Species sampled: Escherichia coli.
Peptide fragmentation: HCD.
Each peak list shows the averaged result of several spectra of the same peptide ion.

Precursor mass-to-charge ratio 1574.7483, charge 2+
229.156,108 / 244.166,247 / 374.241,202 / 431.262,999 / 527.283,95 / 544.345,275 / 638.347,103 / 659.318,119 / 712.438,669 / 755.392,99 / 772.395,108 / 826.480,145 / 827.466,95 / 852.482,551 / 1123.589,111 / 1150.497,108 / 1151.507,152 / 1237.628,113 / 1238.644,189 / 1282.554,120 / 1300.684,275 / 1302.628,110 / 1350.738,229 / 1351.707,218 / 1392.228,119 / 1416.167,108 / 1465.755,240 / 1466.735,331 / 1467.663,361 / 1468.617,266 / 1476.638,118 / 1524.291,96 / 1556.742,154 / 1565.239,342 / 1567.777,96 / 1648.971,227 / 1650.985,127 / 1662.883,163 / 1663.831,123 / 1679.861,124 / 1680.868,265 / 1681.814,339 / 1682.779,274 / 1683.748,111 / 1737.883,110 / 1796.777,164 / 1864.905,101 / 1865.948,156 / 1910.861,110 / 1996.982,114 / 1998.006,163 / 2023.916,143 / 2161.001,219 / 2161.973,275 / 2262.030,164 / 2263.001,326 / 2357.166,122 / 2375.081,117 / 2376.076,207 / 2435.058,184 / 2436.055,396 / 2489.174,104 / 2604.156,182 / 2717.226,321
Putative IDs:
1. MGQQTLLLTHNIDTLGQMS(sulf)C(cam)NPAIGGIGK (confidence 0.90)
Elemental formula: C129H218N38O45S4; Backbone bonds with an ion: 12 of 28; Order not shown by the fragments: M1-L6, L8-H10, T14-L15, G16-C20, P22-A23, G26-K29
Identified fragments: {"y4": 374.241, "y5": 431.262, "y6": 544.345, "b6": 659.318, "y8": 712.438, "b7-NH3": 755.392, "b7": 772.395, "y9": 826.480, "b10": 1123.589, "b11": 1237.628, "b12": 1350.738, "b13": 1465.755, "b13 iso1": 1466.735, "b15-NH3": 1662.883, "b15": 1679.861, "y16": 1683.748}